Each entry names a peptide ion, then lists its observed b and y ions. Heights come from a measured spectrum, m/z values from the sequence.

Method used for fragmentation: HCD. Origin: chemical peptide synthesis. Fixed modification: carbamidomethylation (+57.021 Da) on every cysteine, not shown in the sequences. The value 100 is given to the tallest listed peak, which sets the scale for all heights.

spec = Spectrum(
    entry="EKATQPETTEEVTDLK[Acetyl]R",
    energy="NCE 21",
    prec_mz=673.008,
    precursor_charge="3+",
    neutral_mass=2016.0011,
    mz_array=[1343.633, 1244.564, 1233.632, 1115.521, 1031.537, 986.479, 921.952, 902.494, 885.431, 880.439, 836.899, 784.384, 780.357, 773.452, 730.367, 722.844, 674.383, 672.320, 622.786, 617.320, 573.336, 566.796, 558.288, 516.272, 458.309, 451.751, 387.229, 345.224, 337.695, 175.119],
    intensity_array=[5, 17, 3, 9, 6, 5, 5, 27, 6, 2, 2, 5, 9, 30, 55, 18, 100, 72, 49, 3, 34, 3, 39, 3, 15, 2, 12, 10, 12, 11],
    annotation=["b12", "b11", "y10", "b10", "y8", "b9", "b16²⁺", "y7", "b8", "y15²⁺", "b15²⁺", "b7", "b14²⁺", "y6", "y12²⁺", "b13²⁺", "y5", "b12²⁺", "b11²⁺", "y10²⁺", "y4", "y9²⁺", "b5", "y8²⁺", "y3", "y7²⁺", "y6²⁺", "y2", "y5²⁺", "y1"]
)

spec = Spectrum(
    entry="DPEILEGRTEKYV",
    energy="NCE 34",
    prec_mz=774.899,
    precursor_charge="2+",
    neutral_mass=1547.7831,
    mz_array=[1336.711, 1268.648, 1207.668, 1140.553, 1094.584, 981.500, 910.463, 852.457, 795.436, 717.385, 716.359, 697.340, 668.859, 639.335, 634.828, 604.338, 568.298, 547.796, 455.214, 409.245, 342.130, 281.150, 213.087],
    intensity_array=[5, 5, 14, 4, 40, 24, 2, 23, 3, 11, 8, 2, 2, 1, 1, 3, 8, 1, 20, 4, 100, 14, 28],
    annotation=["y11", "b11", "y10", "b10", "y9", "y8", "b8", "y7", "y6", "y12²⁺", "b12²⁺", "b6", "y11²⁺", "y5", "b11²⁺", "y10²⁺", "b5", "y9²⁺", "b4", "y3", "b3", "y2", "b2"]
)

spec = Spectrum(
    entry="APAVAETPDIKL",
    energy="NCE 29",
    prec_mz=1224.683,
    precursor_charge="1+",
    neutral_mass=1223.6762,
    mz_array=[1153.646, 1093.589, 1056.594, 985.556, 965.494, 886.488, 852.410, 815.451, 737.383, 686.408, 640.330, 585.361, 539.282, 488.308, 410.240, 373.281, 339.203, 260.197, 240.134, 169.097],
    intensity_array=[6, 16, 10, 14, 41, 21, 37, 18, 3, 43, 59, 100, 25, 2, 17, 15, 31, 12, 10, 6],
    annotation=["y11", "b11", "y10", "y9", "b10", "y8", "b9", "y7", "b8", "y6", "b7", "y5", "b6", "y4", "b5", "y3", "b4", "y2", "b3", "b2"]
)

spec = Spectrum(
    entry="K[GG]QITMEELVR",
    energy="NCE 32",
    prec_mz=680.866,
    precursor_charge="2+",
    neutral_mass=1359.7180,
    mz_array=[1118.587, 990.529, 877.445, 845.419, 776.397, 716.376, 645.357, 559.797, 516.314, 484.288, 387.271, 371.204, 274.187, 175.119],
    intensity_array=[34, 100, 82, 9, 20, 6, 16, 3, 9, 16, 6, 16, 5, 19],
    annotation=["y9", "y8", "y7", "b6", "y6", "b5", "y5", "y9²⁺", "y4", "b3", "y3", "b2", "y2", "y1"]
)

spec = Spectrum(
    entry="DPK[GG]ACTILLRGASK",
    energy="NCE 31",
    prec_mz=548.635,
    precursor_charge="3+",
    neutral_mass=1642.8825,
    mz_array=[958.604, 900.424, 857.557, 787.340, 764.935, 749.396, 744.473, 716.409, 705.880, 631.389, 595.340, 559.821, 526.262, 518.305, 479.806, 455.225, 429.282, 372.740, 362.203, 234.145, 213.087, 147.113],
    intensity_array=[7, 5, 7, 5, 21, 5, 33, 42, 2, 19, 100, 42, 9, 7, 7, 28, 2, 7, 2, 7, 7, 9],
    annotation=["y9", "b7", "y8", "b6", "y13²⁺", "b13²⁺", "y7", "y12²⁺", "b12²⁺", "y6", "y11²⁺", "y10²⁺", "b4", "y5", "y9²⁺", "b3", "y8²⁺", "y7²⁺", "y4", "y2", "b2", "y1"]
)

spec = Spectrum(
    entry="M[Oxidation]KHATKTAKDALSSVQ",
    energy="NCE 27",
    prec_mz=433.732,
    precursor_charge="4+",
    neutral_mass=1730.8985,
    mz_array=[793.422, 743.888, 713.376, 700.372, 656.856, 624.843, 600.314, 585.281, 529.284, 507.282, 496.261, 486.263, 467.250, 443.234, 438.240, 413.197, 400.545, 357.192, 276.138, 246.145, 147.076],
    intensity_array=[2, 76, 2, 18, 18, 2, 9, 4, 4, 3, 24, 2, 8, 3, 7, 2, 1, 6, 14, 4, 100],
    annotation=["b15²⁺", "b14²⁺", "b6", "b13²⁺", "b12²⁺", "y12²⁺", "b11²⁺", "b5", "b15³⁺", "b9²⁺", "b14³⁺", "y14³⁺", "b13³⁺", "b8²⁺", "b12³⁺", "b3", "b11³⁺", "b6²⁺", "b2", "y2", "y1"]
)

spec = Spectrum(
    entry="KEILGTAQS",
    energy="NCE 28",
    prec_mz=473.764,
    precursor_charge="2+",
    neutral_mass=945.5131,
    mz_array=[841.478, 713.419, 642.382, 576.299, 541.334, 484.313, 463.215, 421.243, 371.229, 357.213, 321.695, 305.146, 258.145, 234.108, 106.050],
    intensity_array=[37, 100, 76, 10, 16, 54, 10, 3, 38, 9, 6, 9, 13, 30, 41],
    annotation=["b8", "b7", "b6", "y6", "b5", "b4", "y5", "b8²⁺", "b3", "b7²⁺", "b6²⁺", "y3", "b2", "y2", "y1"]
)

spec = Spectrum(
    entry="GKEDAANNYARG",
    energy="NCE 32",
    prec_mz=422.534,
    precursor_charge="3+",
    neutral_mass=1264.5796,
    mz_array=[800.353, 694.327, 686.310, 580.284, 572.267, 501.230, 476.218, 466.241, 430.193, 315.166, 303.178, 251.119, 233.624, 232.140, 215.600, 186.124],
    intensity_array=[5, 13, 10, 31, 15, 35, 3, 52, 21, 8, 100, 3, 5, 17, 3, 17],
    annotation=["b8", "y6", "b7", "y5", "b6", "b5", "y9²⁺", "y4", "b4", "b3", "y3", "b5²⁺", "y4²⁺", "y2", "b4²⁺", "b2"]
)

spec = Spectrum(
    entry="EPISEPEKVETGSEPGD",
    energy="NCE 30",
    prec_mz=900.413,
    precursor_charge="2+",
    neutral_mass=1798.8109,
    mz_array=[1512.706, 1460.639, 1383.664, 1244.564, 1239.610, 1138.563, 1018.469, 1009.520, 662.263, 556.261, 427.219, 417.162, 288.119, 227.103, 191.066],
    intensity_array=[9, 3, 2, 9, 2, 3, 1, 3, 2, 3, 2, 4, 100, 4, 5],
    annotation=["b14", "y14", "b13", "y12", "b11", "b10", "y10", "b9", "y7", "b5", "b4", "y4", "y3", "b2", "y2"]
)

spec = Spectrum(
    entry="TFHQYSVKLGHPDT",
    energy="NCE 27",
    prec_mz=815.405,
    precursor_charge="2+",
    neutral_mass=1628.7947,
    mz_array=[1381.686, 1298.664, 1244.627, 1161.605, 1116.568, 1104.584, 991.500, 953.505, 866.473, 863.405, 767.405, 764.881, 764.336, 755.875, 698.362, 691.347, 677.304, 649.836, 639.310, 622.817, 526.226, 514.241, 469.204, 386.182, 332.145, 235.092],
    intensity_array=[3, 29, 24, 5, 34, 5, 4, 22, 6, 5, 14, 15, 6, 24, 5, 100, 14, 29, 11, 5, 11, 27, 7, 44, 56, 2],
    annotation=["y12", "b11", "y11", "b10", "y10", "b9", "b8", "y9", "y8", "b7", "y7", "y13²⁺", "b6", "b13²⁺", "b12²⁺", "y12²⁺", "b5", "b11²⁺", "y6", "y11²⁺", "y5", "b4", "y4", "b3", "y3", "y2"]
)

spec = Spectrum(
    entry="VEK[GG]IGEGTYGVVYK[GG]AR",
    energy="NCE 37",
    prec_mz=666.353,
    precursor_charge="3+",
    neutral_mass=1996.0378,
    mz_array=[1526.796, 1413.712, 1227.648, 1148.558, 1069.579, 928.473, 906.516, 849.494, 827.426, 770.404, 750.426, 651.357, 641.362, 584.340, 488.294, 471.256, 375.716, 326.182, 246.156, 229.118, 175.119],
    intensity_array=[1, 5, 4, 5, 18, 4, 58, 19, 3, 4, 89, 100, 2, 4, 31, 22, 2, 5, 12, 10, 16],
    annotation=["y13", "y12", "y10", "b10", "y8", "b8", "y7", "y6", "b7", "b6", "y5", "y4", "b5", "b4", "y3", "b3", "y5²⁺", "y4²⁺", "y2", "b2", "y1"]
)

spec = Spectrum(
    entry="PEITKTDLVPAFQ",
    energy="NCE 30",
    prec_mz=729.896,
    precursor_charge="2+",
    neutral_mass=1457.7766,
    mz_array=[1312.715, 1232.688, 1165.646, 1119.604, 1018.557, 997.556, 898.488, 785.404, 670.377, 656.861, 583.327, 569.329, 561.303, 547.808, 499.282, 462.235, 441.234, 365.182, 340.187, 294.145, 227.103, 147.076],
    intensity_array=[8, 2, 11, 2, 1, 61, 13, 6, 4, 1, 5, 9, 5, 3, 3, 100, 7, 4, 9, 62, 18, 45],
    annotation=["b12", "y11", "b11", "y10", "y9", "b9", "b8", "b7", "b6", "b12²⁺", "b11²⁺", "b5", "y5", "b10²⁺", "b9²⁺", "y4", "b4", "y3", "b3", "y2", "b2", "y1"]
)